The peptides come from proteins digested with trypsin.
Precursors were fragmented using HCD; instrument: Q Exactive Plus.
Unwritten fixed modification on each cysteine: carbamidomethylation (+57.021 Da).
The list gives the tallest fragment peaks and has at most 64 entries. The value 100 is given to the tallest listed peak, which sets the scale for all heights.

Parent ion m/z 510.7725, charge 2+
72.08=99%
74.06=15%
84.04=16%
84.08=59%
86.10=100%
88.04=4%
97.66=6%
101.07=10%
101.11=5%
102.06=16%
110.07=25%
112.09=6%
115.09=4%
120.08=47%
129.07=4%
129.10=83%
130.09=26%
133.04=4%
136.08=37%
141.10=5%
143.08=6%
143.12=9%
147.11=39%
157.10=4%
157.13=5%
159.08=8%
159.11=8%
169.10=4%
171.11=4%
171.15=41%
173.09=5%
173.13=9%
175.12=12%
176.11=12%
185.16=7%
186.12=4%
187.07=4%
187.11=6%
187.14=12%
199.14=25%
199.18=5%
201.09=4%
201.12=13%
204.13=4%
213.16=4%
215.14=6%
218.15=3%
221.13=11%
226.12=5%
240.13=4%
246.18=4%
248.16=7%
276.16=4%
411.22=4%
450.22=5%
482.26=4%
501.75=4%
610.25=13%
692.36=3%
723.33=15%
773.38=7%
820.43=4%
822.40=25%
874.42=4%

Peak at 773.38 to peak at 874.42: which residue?
The distance between the peaks is 101.04, which fits the residue mass of threonine (T), 101.05.

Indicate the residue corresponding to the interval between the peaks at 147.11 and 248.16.
The match is threonine (T): gap 101.05, residue mass 101.05.

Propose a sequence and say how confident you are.
VVVLCDSTK (99%)

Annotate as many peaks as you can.
72.08: immonium V | 74.06: immonium T | 84.08: immonium K-NH3 | 86.10: immonium L/I | 88.04: immonium D | 101.11: immonium K | 129.10: y1-H2O | 130.09: y1-NH3 | 133.04: immonium C(cam) | 147.11: y1 | 171.15: a2 | 185.16: internal-VL-CO | 199.14: b2 | 213.16: internal-VL | 248.16: y2 | 450.22: y4 | 610.25: y5 | 723.33: y6 | 773.38: b7 | 822.40: y7 | 874.42: b8